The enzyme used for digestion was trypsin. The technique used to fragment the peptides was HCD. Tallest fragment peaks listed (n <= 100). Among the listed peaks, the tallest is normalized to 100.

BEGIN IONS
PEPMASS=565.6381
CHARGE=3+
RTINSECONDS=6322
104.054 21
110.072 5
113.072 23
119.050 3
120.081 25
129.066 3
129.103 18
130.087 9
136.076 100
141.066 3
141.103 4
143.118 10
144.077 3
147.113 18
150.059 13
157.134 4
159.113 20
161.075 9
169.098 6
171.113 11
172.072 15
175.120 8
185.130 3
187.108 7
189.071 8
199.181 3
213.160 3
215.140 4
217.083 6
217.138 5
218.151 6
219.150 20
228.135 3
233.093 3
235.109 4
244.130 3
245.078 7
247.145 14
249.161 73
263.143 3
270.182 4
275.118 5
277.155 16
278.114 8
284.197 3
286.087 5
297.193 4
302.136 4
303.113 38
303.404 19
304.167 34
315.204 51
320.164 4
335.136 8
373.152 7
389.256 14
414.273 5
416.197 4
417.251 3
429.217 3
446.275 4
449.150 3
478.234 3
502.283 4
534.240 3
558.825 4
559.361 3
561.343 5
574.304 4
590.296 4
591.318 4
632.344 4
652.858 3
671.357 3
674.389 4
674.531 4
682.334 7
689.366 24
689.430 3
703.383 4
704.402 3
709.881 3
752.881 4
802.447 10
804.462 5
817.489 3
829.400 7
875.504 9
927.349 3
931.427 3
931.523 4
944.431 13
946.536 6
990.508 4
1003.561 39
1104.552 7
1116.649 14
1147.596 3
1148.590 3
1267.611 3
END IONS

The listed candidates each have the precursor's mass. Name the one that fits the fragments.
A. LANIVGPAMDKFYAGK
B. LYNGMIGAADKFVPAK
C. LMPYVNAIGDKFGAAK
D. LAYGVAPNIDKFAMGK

The answer is B.

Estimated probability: 99%
Fragment annotation: y1 at 147.113, y2 at 218.151, y3 at 315.204, y4 at 414.273, y5 at 561.343, y6 at 689.430, y7 at 804.462, y8 at 875.504, y9 at 946.536, y10 at 1003.561, y10 2+ at 502.283, y11 at 1116.649, y11 2+ at 558.825, y13 2+ at 652.858, y14 2+ at 709.881, b2 at 277.155, y1-H2O at 129.103, y1-NH3 at 130.087, y3-H2O at 297.193, b13-NH3 2+ at 682.334, a2 at 249.161, GA internal at 129.066, PA-CO internal at 141.103, IG-CO internal at 143.118, NG-CO internal at 144.077, GM-CO internal at 161.075, PA internal at 169.098, IG internal at 171.113, NG internal at 172.072, GM internal at 189.071, FV-CO internal at 219.150, DK internal at 244.130, FV internal at 247.145, YN internal at 278.114, NGM internal at 303.113, YNG internal at 335.136, NGMI internal at 416.197, imm(M) at 104.054, imm(F) at 120.081, imm(Y) at 136.076